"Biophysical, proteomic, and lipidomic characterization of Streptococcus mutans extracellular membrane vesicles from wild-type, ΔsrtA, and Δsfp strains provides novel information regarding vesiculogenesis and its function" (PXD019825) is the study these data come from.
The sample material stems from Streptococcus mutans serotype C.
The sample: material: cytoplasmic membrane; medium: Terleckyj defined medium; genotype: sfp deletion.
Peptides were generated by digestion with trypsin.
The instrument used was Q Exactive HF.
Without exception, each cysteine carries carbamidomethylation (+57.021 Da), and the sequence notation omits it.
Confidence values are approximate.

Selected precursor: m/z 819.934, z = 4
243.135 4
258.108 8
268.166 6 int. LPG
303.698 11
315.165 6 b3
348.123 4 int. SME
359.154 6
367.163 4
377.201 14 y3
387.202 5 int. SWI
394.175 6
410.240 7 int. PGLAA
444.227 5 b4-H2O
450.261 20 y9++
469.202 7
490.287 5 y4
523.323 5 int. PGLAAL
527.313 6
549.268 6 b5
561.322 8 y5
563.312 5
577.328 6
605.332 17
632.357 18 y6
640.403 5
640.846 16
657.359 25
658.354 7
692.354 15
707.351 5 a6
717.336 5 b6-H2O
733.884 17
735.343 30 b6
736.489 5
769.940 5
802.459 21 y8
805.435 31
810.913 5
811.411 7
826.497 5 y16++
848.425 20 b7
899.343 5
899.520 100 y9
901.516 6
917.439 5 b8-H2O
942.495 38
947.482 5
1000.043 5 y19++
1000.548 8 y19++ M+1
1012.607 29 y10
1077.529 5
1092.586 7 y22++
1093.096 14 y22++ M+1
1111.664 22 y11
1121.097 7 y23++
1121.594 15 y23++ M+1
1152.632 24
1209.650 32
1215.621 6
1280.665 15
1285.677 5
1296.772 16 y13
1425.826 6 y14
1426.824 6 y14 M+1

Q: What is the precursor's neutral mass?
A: 3275.707 Da [(m/z − 1.00728) × 4].

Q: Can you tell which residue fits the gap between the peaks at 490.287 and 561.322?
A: A residue mass of 71.037, that of alanine (A), matches the observed gap of 71.035.

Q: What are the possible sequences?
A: ADKFSWISTGGGASMELLEGKVLPGLAALTEK
Match confidence: 99%

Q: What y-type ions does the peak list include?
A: y3, y4, y5, y6, y8, y9, y10, y11, y13, y14, y16, y19, y22 and y23.

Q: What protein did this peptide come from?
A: Phosphoglycerate kinase (pgk, Q8DVV2), residues 367 to 398.

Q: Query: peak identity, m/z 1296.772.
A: Peak m/z 1296.772 -> y13: the last 13 residues (GKVLPGLAALTEK), charge 1+.